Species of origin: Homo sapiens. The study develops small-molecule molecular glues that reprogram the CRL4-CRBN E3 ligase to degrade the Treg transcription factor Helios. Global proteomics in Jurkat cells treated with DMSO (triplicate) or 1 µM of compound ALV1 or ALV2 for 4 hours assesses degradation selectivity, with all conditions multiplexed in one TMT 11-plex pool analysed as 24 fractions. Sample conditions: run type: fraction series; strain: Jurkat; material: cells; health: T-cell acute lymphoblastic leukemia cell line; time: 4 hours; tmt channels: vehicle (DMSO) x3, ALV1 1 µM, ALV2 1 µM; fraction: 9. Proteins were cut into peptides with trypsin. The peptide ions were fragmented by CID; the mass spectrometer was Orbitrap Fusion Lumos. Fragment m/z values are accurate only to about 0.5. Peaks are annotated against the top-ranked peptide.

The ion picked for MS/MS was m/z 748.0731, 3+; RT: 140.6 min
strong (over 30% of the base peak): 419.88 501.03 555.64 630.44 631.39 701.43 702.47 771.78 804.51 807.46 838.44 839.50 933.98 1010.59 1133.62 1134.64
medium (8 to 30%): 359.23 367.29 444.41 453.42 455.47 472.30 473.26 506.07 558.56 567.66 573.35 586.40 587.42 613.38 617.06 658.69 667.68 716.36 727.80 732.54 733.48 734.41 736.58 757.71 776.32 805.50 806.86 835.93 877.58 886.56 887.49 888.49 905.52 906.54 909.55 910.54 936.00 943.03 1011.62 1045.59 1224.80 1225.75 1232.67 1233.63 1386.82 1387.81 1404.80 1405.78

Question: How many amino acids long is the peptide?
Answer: Length: 19 residues.

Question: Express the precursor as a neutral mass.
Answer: By the relation M = (m/z − 1.00728) × 3, M is 2241.197 Da.

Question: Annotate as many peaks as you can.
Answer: 359.23 -> y3 +PSR, 472.30 -> y4 +L, 573.35 -> y5 +T, 630.44 -> y6 +G, 701.43 -> y7 +A, 838.44 -> y8 +H, 419.88 -> y8^2, 909.55 -> y9 +A, 455.47 -> y9^2, 1010.59 -> y10 +T, 506.07 -> y10^2, 555.64 -> y11^2 +V, 1224.80 -> y12 +D, 586.40 -> b3 +(+229.16)-DQL, 733.48 -> b4 +F, 804.51 -> b5 +A, 905.52 -> b6 +T, 1133.62 -> b8 +LD, 1232.67 -> b9 +V, 617.06 -> b9^2, 667.68 -> b10^2 +T, 1404.80 -> b11 +A, 771.78 -> b12^2 +H, 806.86 -> b13^2 +A, 888.49 -> b6-NH3, 1386.82 -> b11-H2O, 1387.81 -> b11-NH3, 587.42 -> b3 13C, 631.39 -> y6 13C, 702.47 -> y7 13C, 734.41 -> b4 13C, 839.50 -> y8 13C, 1011.62 -> y10 13C, 1405.78 -> b11 13C

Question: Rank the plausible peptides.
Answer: (+229.16)-DQLFATLDVTAHAGTLPSR
Certainty: 99%

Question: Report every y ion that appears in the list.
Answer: y3, y4, y5, y6, y7, y8, y9, y10, y11 and y12.

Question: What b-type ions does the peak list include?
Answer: b3, b4, b5, b6, b8, b9, b10, b11, b12 and b13.